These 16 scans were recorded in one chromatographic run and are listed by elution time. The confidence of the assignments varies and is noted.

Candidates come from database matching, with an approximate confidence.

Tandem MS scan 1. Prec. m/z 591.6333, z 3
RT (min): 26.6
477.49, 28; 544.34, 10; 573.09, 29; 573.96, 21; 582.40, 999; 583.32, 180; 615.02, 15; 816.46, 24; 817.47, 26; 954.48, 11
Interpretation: ASAAAAAADKEEAAAAPSAK selected as M+1
Confidence: possible
Explained peaks: 544.34 [y6]

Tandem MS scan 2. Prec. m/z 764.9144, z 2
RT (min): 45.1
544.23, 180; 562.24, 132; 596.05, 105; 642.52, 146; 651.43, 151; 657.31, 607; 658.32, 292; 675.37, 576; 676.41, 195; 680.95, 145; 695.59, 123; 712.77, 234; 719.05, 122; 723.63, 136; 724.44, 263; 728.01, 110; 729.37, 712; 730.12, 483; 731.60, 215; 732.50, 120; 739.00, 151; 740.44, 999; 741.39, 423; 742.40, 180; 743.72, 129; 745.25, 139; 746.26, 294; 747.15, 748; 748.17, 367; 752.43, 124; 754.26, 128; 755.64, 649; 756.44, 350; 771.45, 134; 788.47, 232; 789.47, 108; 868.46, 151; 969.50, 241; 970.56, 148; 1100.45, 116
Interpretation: LLSNMTQPGASAPLK selected as M+1
Confidence: probable
Monoisotopic mass: 1526.8127 Da
Stretches of unproven order: S3-M5, P8-K15
Explained peaks: 642.52 [b6-H2O or y13-H2O++] | 651.43 [y13++] | 740.44 [y8] | 741.39 [y8 M+1] | 755.64 [p-H2O++] | 771.45 [b7-NH3] | 788.47 [b7] | 789.47 [b7 M+1] | 868.46 [y9] | 969.50 [y10] | 970.56 [y10 M+1] | 1100.45 [b11 or y11]

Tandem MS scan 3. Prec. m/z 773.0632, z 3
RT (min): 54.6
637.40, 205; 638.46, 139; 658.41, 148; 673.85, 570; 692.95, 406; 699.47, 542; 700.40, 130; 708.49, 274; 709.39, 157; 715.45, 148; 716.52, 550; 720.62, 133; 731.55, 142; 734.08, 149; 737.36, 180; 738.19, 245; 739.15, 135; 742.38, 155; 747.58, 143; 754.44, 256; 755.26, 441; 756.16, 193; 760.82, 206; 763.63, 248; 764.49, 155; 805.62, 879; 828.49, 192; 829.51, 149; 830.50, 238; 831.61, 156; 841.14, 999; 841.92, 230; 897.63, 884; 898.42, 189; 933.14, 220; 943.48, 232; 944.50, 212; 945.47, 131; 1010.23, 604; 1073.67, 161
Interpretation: VAAGPGAIAPDAPAVHAPVMAYDR
Confidence: likely
Explained peaks: 637.40 [b8] | 673.85 [y20+++] | 692.95 [y21+++] | 699.47 [y13++] | 708.49 [b9] | 709.39 [b9 M+1] | 716.52 [y22+++] | 734.08 [b17++] | 737.36 [y6-NH3] | 754.44 [y6] | 805.62 [y15++ or b10] | 841.14 [y16++] | 897.63 [y17++ or b20++] | 933.14 [y18++ or b21++] | 1010.23 [y20++]

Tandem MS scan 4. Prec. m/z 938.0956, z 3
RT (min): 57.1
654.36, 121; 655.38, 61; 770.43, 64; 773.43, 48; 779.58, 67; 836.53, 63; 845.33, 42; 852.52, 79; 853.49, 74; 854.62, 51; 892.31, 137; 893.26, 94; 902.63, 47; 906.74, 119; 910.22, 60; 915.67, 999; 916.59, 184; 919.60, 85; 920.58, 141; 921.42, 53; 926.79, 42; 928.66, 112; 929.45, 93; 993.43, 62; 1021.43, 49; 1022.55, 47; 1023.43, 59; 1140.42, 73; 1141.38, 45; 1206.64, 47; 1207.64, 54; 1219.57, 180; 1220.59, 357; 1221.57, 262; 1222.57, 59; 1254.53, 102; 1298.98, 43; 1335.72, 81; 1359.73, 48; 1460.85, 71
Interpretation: TLGTGQAHSNDFSQINFSDEDATLDK selected as M+1
Confidence: probable
Monoisotopic mass: 2810.2631 Da
Stretches of unproven order: T1-L2, G3-H8, S9-I15, S18-K26
Explained peaks: 770.43 [b15-H2O++] | 773.43 [y7-H2O] | 779.58 [b15++] | 910.22 [b17++] | 993.43 [y9] | 1023.43 [y18++] | 1140.42 [y10] | 1141.38 [y10 M+1] | 1254.53 [y11] | 1298.98 [y24++]

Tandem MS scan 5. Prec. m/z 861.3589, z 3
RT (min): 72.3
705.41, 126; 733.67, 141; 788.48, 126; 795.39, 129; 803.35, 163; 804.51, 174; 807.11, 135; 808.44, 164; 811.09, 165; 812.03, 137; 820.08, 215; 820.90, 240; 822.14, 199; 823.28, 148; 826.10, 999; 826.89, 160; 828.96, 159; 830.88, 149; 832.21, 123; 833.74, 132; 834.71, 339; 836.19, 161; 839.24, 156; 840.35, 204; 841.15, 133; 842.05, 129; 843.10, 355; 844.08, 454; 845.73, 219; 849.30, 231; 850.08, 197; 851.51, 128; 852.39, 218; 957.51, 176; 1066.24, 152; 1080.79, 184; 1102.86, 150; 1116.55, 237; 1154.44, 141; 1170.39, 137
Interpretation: IMDDFDTSGNDTVEEDEFVAGM[+15.9949]K selected as M+1
Confidence: unlikely
Also possible: IM[+15.9949]DDFDTSGNDTVEEDEFVAGMK selected as M+1, unlikely
The doubt is over which residue is modified.
Explained peaks (first sequence): 828.96 [y15++] | 957.51 [b17++] | 1170.39 [y10]

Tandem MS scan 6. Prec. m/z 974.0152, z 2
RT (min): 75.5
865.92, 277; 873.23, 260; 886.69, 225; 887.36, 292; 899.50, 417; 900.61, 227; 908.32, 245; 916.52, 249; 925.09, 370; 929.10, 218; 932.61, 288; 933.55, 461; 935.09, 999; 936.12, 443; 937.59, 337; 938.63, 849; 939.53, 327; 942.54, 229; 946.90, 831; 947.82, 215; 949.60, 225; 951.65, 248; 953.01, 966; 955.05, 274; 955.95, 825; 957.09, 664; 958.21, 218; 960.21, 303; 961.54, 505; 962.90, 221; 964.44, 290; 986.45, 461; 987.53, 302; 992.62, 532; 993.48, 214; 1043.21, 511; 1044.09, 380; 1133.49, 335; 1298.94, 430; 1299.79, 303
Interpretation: LEVEGLTAFSPIDQASLR selected as M+1
Confidence: possible
Explained peaks: 899.50 [y8] | 900.61 [y8 M+1] | 942.54 [b9-H2O] | 964.44 [p-H2O++] | 986.45 [y9] | 987.53 [y9 M+1] | 1133.49 [y10]

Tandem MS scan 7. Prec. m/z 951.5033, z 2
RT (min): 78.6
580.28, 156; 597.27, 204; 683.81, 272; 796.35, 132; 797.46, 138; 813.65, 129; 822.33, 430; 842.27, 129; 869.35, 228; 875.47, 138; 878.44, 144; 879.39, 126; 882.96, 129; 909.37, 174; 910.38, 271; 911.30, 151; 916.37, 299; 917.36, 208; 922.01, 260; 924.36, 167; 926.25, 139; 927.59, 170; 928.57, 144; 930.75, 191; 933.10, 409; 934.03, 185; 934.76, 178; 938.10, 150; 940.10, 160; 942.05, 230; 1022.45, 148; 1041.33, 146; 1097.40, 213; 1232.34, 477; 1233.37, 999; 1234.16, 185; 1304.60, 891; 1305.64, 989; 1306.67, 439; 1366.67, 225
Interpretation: IQNLQPGQIIMDIDFR selected as M+1
Confidence: possible
Explained peaks: 580.28 [b5-NH3] | 597.27 [b5] | 796.35 [y6] | 909.37 [y7] | 942.05 [p-H2O++] | 1022.45 [y8] | 1304.60 [y11]

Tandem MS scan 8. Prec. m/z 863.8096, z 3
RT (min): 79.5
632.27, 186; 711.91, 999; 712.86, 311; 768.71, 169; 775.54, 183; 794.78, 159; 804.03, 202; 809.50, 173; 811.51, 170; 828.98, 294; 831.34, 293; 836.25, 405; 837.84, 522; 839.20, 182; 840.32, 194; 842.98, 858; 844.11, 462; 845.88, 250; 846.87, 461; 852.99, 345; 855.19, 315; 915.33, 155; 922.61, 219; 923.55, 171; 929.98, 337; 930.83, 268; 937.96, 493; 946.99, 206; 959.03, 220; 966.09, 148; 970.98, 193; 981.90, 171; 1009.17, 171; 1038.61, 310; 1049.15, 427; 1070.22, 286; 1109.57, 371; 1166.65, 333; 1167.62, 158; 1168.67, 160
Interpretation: AALASVLAAAQAQPQGPGAALVTVAEGR selected as M+1
Confidence: probable
Monoisotopic mass: 2587.4082 Da
Stretches of unproven order: A1-L7, A9-Q13, P14-A19, A20-L21, T23-R28
Explained peaks: 632.27 [y6] | 711.91 [y15++] | 811.51 [y17++ or a10] | 837.84 [b19++] | 915.33 [y9] | 929.98 [b21++] | 946.99 [y20++] | 981.90 [y21++] | 1038.61 [b12 or y22++] | 1070.22 [b24-H2O++] | 1166.65 [b13] | 1167.62 [b13 M+1]

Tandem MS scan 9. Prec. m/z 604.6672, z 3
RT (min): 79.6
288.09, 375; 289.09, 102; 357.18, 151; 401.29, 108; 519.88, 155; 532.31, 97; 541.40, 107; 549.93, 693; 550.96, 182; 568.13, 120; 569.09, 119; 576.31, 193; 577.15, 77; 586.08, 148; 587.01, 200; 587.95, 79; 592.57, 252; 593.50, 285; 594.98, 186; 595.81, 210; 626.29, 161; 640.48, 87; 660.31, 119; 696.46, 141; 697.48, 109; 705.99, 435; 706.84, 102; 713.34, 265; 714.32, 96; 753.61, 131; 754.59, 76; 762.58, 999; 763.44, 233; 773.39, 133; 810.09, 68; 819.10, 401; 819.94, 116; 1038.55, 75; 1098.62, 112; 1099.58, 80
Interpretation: QQAANISPEVIQMLLR selected as M+1
Confidence: confident
Monoisotopic mass: 1809.9771 Da
Stretches of unproven order: Q1-I6, P8-V10
Explained peaks: 288.09 [y2] | 401.29 [y3] | 519.88 [b10++] | 532.31 [y4] | 549.93 [y9++] | 576.31 [b11++] | 593.50 [y10++] | 626.29 [b6] | 640.48 [b12++] | 660.31 [y5] | 705.99 [b13++] | 713.34 [b7] | 714.32 [b7 M+1] | 762.58 [b14++] | 773.39 [y6] | 810.09 [b15-H2O++] | 819.10 [b15++] | 1038.55 [b10] | 1098.62 [y9] | 1099.58 [y9 M+1]

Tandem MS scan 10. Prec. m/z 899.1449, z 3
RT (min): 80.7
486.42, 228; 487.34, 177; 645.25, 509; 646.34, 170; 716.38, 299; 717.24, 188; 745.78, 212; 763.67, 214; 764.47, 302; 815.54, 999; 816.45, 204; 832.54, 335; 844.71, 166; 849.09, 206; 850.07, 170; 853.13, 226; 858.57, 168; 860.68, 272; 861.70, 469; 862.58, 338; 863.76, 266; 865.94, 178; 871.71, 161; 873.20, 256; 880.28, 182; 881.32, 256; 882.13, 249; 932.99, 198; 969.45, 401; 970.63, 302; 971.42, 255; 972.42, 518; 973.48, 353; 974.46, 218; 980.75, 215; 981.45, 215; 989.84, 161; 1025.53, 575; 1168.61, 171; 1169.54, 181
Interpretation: AAIVASGGPTFPVPLGNLDSLAPASQDK selected as M+2
Confidence: possible
Explained peaks: 645.25 [y6] | 646.34 [y6 M+1] | 716.38 [y7] | 763.67 [y15++] | 861.70 [y17++] | 932.99 [b20++] | 972.42 [b11] | 973.48 [b11 M+1] | 980.75 [b21-H2O++] | 989.84 [b21++] | 1025.53 [b22++] | 1168.61 [b13]

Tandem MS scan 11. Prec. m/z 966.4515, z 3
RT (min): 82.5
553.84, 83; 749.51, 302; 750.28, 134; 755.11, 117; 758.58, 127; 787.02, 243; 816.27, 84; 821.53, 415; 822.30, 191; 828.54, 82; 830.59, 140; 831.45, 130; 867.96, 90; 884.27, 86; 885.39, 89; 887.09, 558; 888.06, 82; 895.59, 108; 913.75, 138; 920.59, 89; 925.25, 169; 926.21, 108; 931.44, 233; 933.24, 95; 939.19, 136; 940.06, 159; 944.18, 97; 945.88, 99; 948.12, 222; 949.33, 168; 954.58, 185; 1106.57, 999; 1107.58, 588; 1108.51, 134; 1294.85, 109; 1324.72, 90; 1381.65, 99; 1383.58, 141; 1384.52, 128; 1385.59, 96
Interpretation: LPSPMGESAVDC[+57.0215]ASLGSMPDIEFTISGK selected as M+1
Confidence: possible
Explained peaks: 553.84 [y10++] | 749.51 [b15-H2O++] | 758.58 [b15++] | 787.02 [b16++] | 821.53 [b17-H2O++] | 830.59 [b17++] | 887.09 [b18-H2O++] | 1106.57 [y10] | 1107.58 [y10 M+1] | 1294.85 [b25-H2O++] | 1324.72 [y12] | 1381.65 [y13]

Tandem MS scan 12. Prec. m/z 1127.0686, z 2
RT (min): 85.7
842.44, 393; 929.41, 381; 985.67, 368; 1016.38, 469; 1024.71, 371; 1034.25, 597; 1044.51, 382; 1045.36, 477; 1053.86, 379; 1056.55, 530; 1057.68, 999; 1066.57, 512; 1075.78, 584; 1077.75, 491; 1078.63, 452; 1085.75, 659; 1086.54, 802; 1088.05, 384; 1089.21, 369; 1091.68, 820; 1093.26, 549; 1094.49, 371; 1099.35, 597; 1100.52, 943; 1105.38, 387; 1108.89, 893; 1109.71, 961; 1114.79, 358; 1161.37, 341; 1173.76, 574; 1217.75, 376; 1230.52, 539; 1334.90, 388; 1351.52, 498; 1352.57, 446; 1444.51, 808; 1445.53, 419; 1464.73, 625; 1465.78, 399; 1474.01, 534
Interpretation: SNFLVQVLDDSDDATTSALIK selected as M+1
Confidence: possible
Also possible: C[+57.0215]VVTVSAGLNHVDLPEC[+57.0215]ARR, unlikely
More than one sequence is compatible with the scan.
Explained peaks (first sequence): 1016.38 [b9] | 1034.25 [y10] | 1351.52 [y13] | 1352.57 [y13 M+1] | 1464.73 [y14] | 1465.78 [y14 M+1]

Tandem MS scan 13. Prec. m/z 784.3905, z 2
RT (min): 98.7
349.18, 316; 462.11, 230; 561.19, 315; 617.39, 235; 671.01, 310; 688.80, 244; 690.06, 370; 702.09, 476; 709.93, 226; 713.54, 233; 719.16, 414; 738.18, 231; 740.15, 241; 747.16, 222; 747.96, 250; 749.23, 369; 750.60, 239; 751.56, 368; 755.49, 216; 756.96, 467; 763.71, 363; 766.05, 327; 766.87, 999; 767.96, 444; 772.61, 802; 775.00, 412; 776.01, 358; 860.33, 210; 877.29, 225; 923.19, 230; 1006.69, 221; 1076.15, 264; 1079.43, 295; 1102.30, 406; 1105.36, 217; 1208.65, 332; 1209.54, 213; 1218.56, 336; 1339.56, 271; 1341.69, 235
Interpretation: NLMEEFLEVLDSK selected as M+1
Confidence: confident
Monoisotopic mass: 1565.7647 Da
Stretches of unproven order: N1-L2, F6-L7, D11-K13
Explained peaks: 349.18 [y3] | 462.11 [y4] | 561.19 [y5] | 617.39 [b5] | 690.06 [y6] | 747.16 [b6-NH3] | 775.00 [p-H2O++] | 860.33 [b7-NH3] | 877.29 [b7] | 1079.43 [y9] | 1105.36 [b9] | 1208.65 [y10] | 1209.54 [y10 M+1] | 1218.56 [b10] | 1339.56 [y11]

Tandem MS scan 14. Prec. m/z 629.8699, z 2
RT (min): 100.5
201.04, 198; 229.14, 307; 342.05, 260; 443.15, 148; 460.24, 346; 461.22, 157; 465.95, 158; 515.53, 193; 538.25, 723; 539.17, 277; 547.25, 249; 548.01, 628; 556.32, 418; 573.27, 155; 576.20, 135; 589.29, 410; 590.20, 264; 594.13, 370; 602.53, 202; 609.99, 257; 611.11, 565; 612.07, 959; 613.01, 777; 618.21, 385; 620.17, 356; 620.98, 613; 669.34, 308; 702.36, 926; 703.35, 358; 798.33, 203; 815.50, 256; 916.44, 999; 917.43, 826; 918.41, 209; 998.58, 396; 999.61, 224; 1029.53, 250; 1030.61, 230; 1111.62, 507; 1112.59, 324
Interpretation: DLITILEEAIK selected as M+1
Confidence: confident
Monoisotopic mass: 1256.7228 Da
Stretches of unproven order: D1-L2, E8-A9
Explained peaks: 201.04 [a2] | 229.14 [b2] | 342.05 [b3] | 443.15 [b4] | 460.24 [y4] | 515.53 [y9++] | 556.32 [b5] | 589.29 [y5] | 620.17 [p-H2O++] | 669.34 [b6] | 702.36 [y6] | 703.35 [y6 M+1] | 798.33 [b7] | 815.50 [y7] | 916.44 [y8] | 998.58 [b9] | 999.61 [b9 M+1] | 1029.53 [y9] | 1111.62 [b10] | 1112.59 [b10 M+1]

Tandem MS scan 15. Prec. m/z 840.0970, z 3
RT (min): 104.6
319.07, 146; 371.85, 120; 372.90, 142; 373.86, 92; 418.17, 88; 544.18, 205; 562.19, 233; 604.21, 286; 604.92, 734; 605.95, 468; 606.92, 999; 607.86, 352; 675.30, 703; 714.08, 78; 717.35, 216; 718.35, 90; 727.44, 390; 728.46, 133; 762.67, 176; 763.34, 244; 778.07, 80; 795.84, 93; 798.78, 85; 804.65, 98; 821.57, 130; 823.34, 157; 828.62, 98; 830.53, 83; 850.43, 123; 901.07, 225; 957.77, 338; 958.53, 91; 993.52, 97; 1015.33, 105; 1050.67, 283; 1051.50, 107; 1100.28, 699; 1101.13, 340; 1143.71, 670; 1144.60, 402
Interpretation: AAGEIGSAAPEEASLVAYLIDAVSGR selected as M+1
Confidence: probable
Monoisotopic mass: 2516.2758 Da
Stretches of unproven order: A1-V16, G25-R26
Explained peaks: 319.07 [y3] | 418.17 [y4] | 604.21 [y6] | 717.35 [y7] | 718.35 [y7 M+1] | 727.44 [b16++] | 763.34 [b17++] | 830.53 [y8] | 901.07 [b19++] | 957.77 [b20++] | 993.52 [y9] | 1015.33 [b21++] | 1050.67 [b22++] | 1100.28 [b23++] | 1143.71 [b24++]

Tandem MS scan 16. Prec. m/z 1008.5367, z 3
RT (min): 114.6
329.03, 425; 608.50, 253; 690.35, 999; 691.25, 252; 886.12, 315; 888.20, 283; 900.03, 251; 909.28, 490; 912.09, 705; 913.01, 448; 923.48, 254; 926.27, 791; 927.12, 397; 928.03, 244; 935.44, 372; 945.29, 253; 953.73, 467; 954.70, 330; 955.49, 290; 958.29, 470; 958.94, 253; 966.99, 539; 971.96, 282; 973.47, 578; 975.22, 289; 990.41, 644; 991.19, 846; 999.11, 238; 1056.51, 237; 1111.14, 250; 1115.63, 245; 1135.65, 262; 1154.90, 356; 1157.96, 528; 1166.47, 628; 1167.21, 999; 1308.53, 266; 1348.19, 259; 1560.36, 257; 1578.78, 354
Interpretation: ITYADLYQLAGVVAVEVTGGPTIDFVPGR selected as M+2
Confidence: possible
Explained peaks: 329.03 [y3] | 690.35 [y6] | 691.25 [y6 M+1] | 935.44 [y19++] | 945.29 [b18-H2O++] | 953.73 [b18++] | 973.47 [b19-H2O++] | 1115.63 [y11] | 1135.65 [b10-NH3] | 1157.96 [b23-H2O++] | 1166.47 [b23++] | 1308.53 [b12]

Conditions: Digested with trypsin. Fragmented by CID. Fragments were measured at unit resolution, so match them within 0.5 m/z.